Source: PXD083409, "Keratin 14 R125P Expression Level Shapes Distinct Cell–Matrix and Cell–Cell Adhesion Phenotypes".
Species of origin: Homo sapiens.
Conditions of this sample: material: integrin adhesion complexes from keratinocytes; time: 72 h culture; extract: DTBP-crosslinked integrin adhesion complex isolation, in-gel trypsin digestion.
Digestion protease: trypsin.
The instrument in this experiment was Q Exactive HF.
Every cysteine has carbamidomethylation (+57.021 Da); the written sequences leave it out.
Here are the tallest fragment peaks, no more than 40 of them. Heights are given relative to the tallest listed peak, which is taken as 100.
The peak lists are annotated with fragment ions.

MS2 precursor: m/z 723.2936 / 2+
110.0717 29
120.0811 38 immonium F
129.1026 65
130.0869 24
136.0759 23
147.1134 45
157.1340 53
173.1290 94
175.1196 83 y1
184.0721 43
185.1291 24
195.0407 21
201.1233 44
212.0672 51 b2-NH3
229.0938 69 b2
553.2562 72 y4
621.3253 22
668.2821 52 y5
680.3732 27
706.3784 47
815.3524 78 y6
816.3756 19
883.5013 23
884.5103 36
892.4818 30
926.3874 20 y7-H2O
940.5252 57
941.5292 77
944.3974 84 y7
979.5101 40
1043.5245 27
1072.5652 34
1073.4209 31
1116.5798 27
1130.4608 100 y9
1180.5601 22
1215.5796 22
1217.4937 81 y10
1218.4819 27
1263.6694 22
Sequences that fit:
  NNSGEEFDCAFR (99%)
Chemical formula: C59H84N18O23S; Monoisotopic mass: 1444.5677 Da; Matched intensity: 41%; Source protein: RNA cytosine C(5)-methyltransferase NSUN2 (NSUN2, Q08J23); Position in protein: 591-602; Taxon: Homo sapiens; Precursor neutral mass: 1444.573 Da